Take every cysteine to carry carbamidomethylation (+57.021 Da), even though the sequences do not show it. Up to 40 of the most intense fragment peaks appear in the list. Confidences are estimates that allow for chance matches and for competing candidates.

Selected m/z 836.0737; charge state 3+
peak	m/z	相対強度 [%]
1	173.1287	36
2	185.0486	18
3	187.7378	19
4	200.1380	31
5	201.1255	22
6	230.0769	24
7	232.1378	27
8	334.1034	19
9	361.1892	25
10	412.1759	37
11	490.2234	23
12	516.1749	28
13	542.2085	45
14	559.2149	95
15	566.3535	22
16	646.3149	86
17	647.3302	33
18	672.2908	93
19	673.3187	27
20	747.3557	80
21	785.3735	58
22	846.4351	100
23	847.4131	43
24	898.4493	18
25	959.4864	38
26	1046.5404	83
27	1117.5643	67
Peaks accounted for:
mz,ion
846.4351,y8
559.2149,b5
672.2908,b6
646.3149,y6
1046.5404,y10
747.3557,y7
1117.5643,y11
785.3735,b7
412.1759,b4
232.1378,y2
361.1892,y3
230.0769,internal DN
490.2234,y4
334.1034,internal ADM(ox)
898.4493,b8
Best match: (+26)-QAADM(ox)ILLDDNFASIVTGVEEGR
Reliability: 90%
Theoretical neutral mass: 2505.2057 Da
Bond coverage: 13 of 22
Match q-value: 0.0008
Precursor neutral mass: 2505.199 Da

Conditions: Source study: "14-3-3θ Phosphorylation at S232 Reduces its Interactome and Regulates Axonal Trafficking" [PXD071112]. Species sampled: Mus musculus. Sample conditions: material: cerebral cortex; genotype: Cre control; sex: male; time: 3 months of age; extract: anti-14-3-3θ immunoprecipitation. Proteolysis: trypsin. Note that the data were acquired on LTQ Orbitrap Velos with HCD fragmentation.